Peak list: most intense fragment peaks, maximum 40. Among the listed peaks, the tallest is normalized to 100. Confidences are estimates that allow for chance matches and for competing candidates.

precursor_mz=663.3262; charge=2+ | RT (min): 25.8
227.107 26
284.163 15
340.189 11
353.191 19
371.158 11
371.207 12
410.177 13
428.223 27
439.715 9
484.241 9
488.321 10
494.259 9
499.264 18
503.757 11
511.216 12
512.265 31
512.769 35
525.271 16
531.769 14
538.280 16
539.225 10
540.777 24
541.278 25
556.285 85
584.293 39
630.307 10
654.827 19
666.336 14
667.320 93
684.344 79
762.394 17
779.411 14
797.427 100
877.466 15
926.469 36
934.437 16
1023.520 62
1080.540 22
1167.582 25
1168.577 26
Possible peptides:
1) SASGPELQGAGHSK (prob. 0.99)
Calculated mass: 1324.6371 Da
Bond coverage: 10 of 13
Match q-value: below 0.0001
Species: Homo sapiens
Observed mass: 1324.638 Da
Cleavage: one end was not made by the enzyme
Fragment assignments:
internal-PEL: 340.189
y3-H2O: 353.191
internal-SGPE: 371.158
y3: 371.207
y4: 428.223
y5: 499.264
y10-NH3++: 503.757
b6-H2O: 511.216
y10++: 512.265
y10++ M+1: 512.769
internal-PELQG: 525.271
y11-H2O++: 531.769
y6-H2O: 538.280
y11++: 540.777
y11++ M+1: 541.278
y6: 556.285
y12++: 584.293
y7-H2O: 666.336
y7-NH3: 667.320
y7: 684.344
y8-H2O: 779.411
y8: 797.427
y9: 926.469
y10: 1023.520
y11: 1080.540
y12: 1167.582
y12 M+1: 1168.577

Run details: Derived from Homo sapiens. Conditions of this sample: material: cerebral cortex; clinical group: Alzheimer disease; extract: sarkosyl-insoluble fraction. Enzymatic digestion was performed using trypsin. Instrument used: timsTOF Pro.